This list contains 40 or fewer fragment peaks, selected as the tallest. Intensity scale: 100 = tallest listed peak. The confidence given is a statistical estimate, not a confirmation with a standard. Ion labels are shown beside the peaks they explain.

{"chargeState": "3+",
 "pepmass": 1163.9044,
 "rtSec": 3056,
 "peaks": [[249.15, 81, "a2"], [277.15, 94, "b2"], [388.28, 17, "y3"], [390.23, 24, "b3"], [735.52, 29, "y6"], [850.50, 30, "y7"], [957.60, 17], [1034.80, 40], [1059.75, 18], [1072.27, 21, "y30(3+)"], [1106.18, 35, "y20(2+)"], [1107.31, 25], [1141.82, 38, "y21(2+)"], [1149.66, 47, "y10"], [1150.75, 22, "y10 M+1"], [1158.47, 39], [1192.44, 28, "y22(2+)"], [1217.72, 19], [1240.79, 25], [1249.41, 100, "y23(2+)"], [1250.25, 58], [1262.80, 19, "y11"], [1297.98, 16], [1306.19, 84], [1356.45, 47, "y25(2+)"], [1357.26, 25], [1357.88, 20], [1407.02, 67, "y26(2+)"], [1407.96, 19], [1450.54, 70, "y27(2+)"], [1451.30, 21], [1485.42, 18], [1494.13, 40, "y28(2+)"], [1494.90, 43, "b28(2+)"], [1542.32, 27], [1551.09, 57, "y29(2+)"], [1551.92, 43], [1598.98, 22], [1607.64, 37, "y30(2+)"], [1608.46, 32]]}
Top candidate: YLLNSSTTINTANADM(ox)NSDNAIDAIDYALLKK, almost certain, 99%
Calculated mass: 3488.6981 Da | Error: -1.9 ppm | Bond coverage: 16 of 31 | Taxon: Ruminiclostridium cellulolyticum

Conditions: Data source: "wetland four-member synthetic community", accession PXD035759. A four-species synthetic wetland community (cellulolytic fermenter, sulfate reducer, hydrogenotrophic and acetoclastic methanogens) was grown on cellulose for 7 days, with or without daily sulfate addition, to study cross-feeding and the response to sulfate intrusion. Sample details: organism: Ruminiclostridium cellulolyticum + Desulfovibrio vulgaris + Methanospirillum hungatei + Methanosaeta concilii; strain: H10 + Hildenborough + JF-1 + GP6; material: cells (quad-culture cell pellet); medium: modified VM medium with 10 g/L cellulose. Digestion of the proteins employed trypsin. Precursors were fragmented using HCD; instrument: LTQ Orbitrap Elite. Low-resolution MS/MS; allow 0.5 m/z on fragment masses.